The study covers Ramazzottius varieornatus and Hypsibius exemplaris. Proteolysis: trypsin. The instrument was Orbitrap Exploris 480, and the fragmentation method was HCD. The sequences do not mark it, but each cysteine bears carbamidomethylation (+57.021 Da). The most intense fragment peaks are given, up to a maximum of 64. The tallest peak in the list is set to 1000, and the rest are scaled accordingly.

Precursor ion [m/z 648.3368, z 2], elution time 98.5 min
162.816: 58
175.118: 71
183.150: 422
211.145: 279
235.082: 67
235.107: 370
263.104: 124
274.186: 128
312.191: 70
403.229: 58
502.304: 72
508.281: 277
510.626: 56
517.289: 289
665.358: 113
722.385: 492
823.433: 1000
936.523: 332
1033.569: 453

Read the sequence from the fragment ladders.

The precursor at m/z 648.3368, charge 2+, has a neutral mass of 1294.659 Da.

y series, reading in from the C-terminus, initial value water plus a proton (19.018):
y1 175.118: +156.100 = R
y2 274.186: +99.068 = V
y3 403.229: +129.043 = E
y4 502.304: +99.075 = V
y5 665.358: +163.054 = Y
y6 722.385: +57.027 = G
y7 823.433: +101.048 = T
y8 936.523: +113.090 = L/I
y9 1033.569: +97.046 = P
Between the last y ion and the whole peptide (MH+): 262.10 = tentatively D + F, or M + M, order unknown

These steps get as far as {262.10}PLTGYVEVR, leaving the gaps open. Read L as L or I.

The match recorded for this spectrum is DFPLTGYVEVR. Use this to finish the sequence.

The gap of 262.10 is DF, calculated 262.095.
The whole peptide comes to 1294.656 Da, against 1294.659 measured.

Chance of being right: 0.99
Peak assignments:
  823.433 y7
  722.385 y6
  1033.569 y9
  183.150 int(PL-CO)
  235.107 a2
  936.523 y8
  517.289 y9^2
  211.145 int(PL)
  508.281 y9-H2O^2
  274.186 y2
  263.104 b2
  665.358 y5
  502.304 y4
  175.118 y1
  312.191 int(PLT)
  403.229 y3